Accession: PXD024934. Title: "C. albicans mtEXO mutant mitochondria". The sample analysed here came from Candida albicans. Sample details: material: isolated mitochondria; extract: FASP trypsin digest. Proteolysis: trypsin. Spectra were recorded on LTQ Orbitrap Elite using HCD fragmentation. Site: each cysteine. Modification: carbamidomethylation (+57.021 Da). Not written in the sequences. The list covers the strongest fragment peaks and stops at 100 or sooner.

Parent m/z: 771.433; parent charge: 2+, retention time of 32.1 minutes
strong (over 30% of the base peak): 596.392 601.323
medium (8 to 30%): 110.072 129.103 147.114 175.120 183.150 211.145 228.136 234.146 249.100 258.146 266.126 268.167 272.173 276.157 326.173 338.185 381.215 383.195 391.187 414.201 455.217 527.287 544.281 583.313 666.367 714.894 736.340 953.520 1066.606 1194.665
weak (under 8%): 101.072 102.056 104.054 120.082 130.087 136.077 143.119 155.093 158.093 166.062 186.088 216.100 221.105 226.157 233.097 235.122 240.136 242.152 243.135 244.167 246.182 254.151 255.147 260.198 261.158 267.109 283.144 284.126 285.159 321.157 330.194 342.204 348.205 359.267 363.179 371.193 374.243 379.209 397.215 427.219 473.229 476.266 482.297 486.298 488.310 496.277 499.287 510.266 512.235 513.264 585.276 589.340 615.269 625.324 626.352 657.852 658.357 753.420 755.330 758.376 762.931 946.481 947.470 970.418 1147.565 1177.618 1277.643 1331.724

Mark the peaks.
175.120: y1 +R; 272.173: y2 +P; 596.392: y5 +PVK; 953.520: y8 +NQD; 1066.606: y9 +I; 1194.665: y10 +Q; 1331.724: y11 +H; 666.367: y11²⁺; 714.894: y12²⁺ +P; 211.145: b2 +LP; 348.205: b3 +H; 476.266: b4 +Q; 946.481: b8; 158.093: y1-NH3; 255.147: y2-NH3; 657.852: y11-NH3²⁺; 330.194: b3-H2O; 513.264: b9-H2O²⁺; 183.150: a2; 363.179: int PHQ; 379.209: int HQI; 101.072: imm. Q; 110.072: imm. H; 658.357: y11-NH3²⁺+i

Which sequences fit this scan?
#1 LPHQINQDPVKPR 0.99

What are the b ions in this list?
b2, b3, b4 and b8.